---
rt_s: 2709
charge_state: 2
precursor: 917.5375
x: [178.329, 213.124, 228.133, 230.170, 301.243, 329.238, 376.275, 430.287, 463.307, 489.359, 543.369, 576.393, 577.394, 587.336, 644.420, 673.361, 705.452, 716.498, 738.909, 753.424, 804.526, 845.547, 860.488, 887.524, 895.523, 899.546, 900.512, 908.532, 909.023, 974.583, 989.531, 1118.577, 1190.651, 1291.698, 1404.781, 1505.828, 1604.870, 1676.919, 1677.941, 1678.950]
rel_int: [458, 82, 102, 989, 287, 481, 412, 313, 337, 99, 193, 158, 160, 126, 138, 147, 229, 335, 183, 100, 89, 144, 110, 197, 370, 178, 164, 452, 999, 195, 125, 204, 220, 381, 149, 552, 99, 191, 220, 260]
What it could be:
1. (+229.16)-VTLTSEEEARLK(+229.16) [99%]
Mods: a TMT 6/10/11-plex tag on the N-terminus and a TMT 6/10/11-plex tag on K12 | Formula: C74[13C]8H142N18[15N]2O26 | Precursor mass error: -0.5 ppm | Intensity explained: 66% | Bond coverage: 9 of 11 | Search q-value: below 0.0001 | Protein's organism: Homo sapiens | Neutral mass: 1833.060 Da | Stretches of unproven order: S5-E6, A9-R10
Peaks accounted for: 909.02 is precursor-NH3 2+ | 230.17 is intact tag | 1505.83 is y11 | 329.24 is b1 | 908.53 is precursor-H2O 2+ | 376.28 is y1 | 1291.70 is y9 | 716.50 is y4 | 430.29 is b2 | 301.24 is a1 | 1190.65 is y8 | 1118.58 is b8 | 974.58 is y6 | 543.37 is b3 | 1404.78 is y10 | 673.36 is b10 2+ | 845.55 is y5 | 644.42 is b4 | 989.53 is b7 | 860.49 is b6 | 753.42 is y11 2+ | 489.36 is y2

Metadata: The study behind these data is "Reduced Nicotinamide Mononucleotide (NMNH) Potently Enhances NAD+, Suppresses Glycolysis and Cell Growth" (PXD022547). Biological source: Homo sapiens. Recorded for this sample: material: cultured cells. Protease for the digest: trypsin. Precursors were fragmented using HCD; instrument: Orbitrap Fusion Lumos.